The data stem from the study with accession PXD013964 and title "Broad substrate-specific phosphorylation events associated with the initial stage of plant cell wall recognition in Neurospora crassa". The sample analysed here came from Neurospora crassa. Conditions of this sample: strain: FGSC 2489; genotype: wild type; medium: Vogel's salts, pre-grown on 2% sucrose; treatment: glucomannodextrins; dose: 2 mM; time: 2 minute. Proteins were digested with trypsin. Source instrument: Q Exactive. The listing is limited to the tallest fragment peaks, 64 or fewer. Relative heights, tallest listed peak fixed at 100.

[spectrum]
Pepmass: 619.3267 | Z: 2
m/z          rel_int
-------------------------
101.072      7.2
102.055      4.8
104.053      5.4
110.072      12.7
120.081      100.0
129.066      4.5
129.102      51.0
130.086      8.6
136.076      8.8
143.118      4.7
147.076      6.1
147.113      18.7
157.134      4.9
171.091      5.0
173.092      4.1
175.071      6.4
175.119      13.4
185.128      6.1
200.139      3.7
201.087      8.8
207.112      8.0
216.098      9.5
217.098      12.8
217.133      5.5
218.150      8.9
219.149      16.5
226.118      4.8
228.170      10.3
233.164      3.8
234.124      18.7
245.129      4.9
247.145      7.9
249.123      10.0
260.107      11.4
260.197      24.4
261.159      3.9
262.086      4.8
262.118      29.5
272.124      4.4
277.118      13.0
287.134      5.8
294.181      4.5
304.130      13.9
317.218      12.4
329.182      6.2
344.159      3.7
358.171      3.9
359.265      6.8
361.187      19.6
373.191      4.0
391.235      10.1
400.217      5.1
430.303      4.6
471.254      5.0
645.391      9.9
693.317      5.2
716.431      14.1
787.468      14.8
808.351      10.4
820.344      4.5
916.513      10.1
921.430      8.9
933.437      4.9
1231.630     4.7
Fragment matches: none
Putative IDs: none found